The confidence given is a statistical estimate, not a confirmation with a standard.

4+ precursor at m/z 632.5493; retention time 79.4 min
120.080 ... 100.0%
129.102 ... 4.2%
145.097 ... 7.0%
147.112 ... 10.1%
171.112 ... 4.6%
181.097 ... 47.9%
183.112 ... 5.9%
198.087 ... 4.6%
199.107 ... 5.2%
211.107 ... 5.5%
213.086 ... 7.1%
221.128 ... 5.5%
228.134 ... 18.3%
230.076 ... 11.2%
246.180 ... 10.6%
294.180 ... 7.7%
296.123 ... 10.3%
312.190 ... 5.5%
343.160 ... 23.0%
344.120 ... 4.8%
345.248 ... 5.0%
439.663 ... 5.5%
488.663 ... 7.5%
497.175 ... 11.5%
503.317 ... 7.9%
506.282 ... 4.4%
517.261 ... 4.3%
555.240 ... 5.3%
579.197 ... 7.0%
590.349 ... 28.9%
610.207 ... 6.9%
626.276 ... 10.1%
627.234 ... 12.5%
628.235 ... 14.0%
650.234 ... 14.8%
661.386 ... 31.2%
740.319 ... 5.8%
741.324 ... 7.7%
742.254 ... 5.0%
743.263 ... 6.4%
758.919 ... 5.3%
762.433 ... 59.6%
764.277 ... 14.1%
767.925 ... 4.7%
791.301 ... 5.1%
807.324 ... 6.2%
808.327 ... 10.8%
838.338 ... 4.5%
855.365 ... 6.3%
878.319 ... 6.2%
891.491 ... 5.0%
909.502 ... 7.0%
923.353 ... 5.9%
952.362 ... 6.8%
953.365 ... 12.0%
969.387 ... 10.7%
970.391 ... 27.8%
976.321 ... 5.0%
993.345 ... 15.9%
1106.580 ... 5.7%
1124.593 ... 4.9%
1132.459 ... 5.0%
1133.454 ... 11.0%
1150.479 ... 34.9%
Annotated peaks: 147.112 = y_1 +K | 246.180 = y_2 +V | 345.248 = y_3 +V | 503.317 = y_5 +SA | 590.349 = y_6 +S | 661.386 = y_7 +A | 762.433 = y_8 +T | 909.502 = y_9 +F | 1124.593 = y_11 +NT | 767.925 = y_15 2+ | 228.134 = b_2 +IN | 343.160 = b_3 +D | 579.197 = b_5 +PD[Cation:Al] | 650.234 = b_6 +A | 764.277 = b_7 +N | 878.319 = b_8 +N | 993.345 = b_9 +D | 129.102 = y_1-H2O | 891.491 = y_9-H2O | 1106.580 = y_11-H2O | 758.919 = y_15-H2O 2+ | 211.107 = b_2-NH3 | 976.321 = b_9-NH3 | 171.112 = int(AV) | 181.097 = int(PT-H2O) | 199.107 = int(PT) | 213.086 = int(DP) | 230.076 = int(ND) | 294.180 = int(PTL-H2O) | 312.190 = int(PTL) | 344.120 = int(NND) | 120.080 = imm. F
Proposed sequence: INDPDANNDPTLVNTFTASSAVVK plus an aluminium ion in place of three protons (+23.958 Da), site not determined (0.90)
Protein: Uncharacterized protein (NVIE_016740, A0A060HS03)
Precursor neutral mass: 2526.168 Da

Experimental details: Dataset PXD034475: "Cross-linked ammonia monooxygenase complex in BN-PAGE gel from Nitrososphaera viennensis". Organism: Nitrososphaera viennensis EN76. The digesting enzyme was trypsin. Tandem mass spectra were obtained on Q Exactive HF by means of HCD fragmentation.